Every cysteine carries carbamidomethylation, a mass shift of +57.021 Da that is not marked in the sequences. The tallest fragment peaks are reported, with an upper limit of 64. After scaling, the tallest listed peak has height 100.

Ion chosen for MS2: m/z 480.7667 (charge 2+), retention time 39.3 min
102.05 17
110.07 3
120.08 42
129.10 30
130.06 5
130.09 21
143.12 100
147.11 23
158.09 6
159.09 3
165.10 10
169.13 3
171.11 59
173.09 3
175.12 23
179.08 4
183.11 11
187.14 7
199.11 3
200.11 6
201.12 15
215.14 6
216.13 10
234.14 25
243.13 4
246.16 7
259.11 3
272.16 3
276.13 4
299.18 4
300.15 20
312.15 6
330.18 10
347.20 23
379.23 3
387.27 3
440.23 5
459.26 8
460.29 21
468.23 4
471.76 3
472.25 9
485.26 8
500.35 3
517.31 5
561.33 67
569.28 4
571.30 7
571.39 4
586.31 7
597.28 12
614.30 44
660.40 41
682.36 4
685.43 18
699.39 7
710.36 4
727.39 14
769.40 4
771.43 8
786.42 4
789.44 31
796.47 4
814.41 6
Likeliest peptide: (carb)-RVWELSK [80%]
Measured neutral mass: 959.519 Da
Annotation:
147.11: y1 +K
234.14: y2 +S
200.11: b1 +(carb)-R
485.26: b3 +VW
614.30: b4 +E
727.39: b5 +L
814.41: b6 +S
129.10: y1-H2O
130.09: y1-NH3
216.13: y2-H2O
468.23: b3-NH3
597.28: b4-NH3
710.36: b5-NH3
586.31: a4
699.39: a5
786.42: a6
471.76: parent-H2O++
472.25: parent-NH3++
102.05: imm(E)
159.09: imm(W)

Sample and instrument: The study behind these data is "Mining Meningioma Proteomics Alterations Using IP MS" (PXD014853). Taxonomy: Homo sapiens. The sample was digested using trypsin. Setup: Q Exactive, HCD.